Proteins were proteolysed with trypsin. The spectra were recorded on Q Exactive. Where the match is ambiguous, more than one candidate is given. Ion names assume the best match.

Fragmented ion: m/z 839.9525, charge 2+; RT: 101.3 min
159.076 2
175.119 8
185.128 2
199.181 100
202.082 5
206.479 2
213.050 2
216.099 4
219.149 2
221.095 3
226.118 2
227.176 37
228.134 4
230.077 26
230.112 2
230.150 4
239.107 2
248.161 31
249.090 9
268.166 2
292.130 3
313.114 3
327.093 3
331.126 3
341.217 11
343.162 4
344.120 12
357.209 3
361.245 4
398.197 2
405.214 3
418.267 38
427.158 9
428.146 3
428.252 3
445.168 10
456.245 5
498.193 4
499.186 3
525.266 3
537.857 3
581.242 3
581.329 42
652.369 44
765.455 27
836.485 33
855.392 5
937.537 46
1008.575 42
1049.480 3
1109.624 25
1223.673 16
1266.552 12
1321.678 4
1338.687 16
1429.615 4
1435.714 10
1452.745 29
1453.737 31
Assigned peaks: 199.18 -> a2 | 937.54 -> y9 | 652.37 -> y6 | 1008.58 -> y10 | 581.33 -> y5 | 418.27 -> y4 | 227.18 -> b2 | 836.49 -> y8 | 248.16 -> y2 | 1453.74 -> y14 isotope | 1452.75 -> y14 | 765.46 -> y7 | 230.08 -> internal ND | 1109.62 -> y11 | 1223.67 -> y12 | 1338.69 -> y13 | 344.12 -> internal NDN | 341.22 -> b3 | 445.17 -> internal NDNT | 1435.71 -> y14-NH3 | 202.08 -> internal ND-CO | 456.25 -> b4 | 216.10 -> internal NT | 228.13 -> internal IN | 343.16 -> internal IND | 230.15 -> y2-H2O | 361.25 -> y3 | 1321.68 -> y13-NH3 | 313.11 -> internal DNT-H2O | 331.13 -> internal DNT | 405.21 -> internal LAYG | 292.13 -> internal AYG | 428.25 -> a4 | 185.13 -> internal AL
What it could be: {"LINDNTATALAYGITK": "99%"}
PTMs: none | Molecular formula: C74H123N19O25 | Calculated monoisotopic mass: 1677.8938 Da | Explained intensity: 88% | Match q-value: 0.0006 | Precursor neutral mass: 1677.890 Da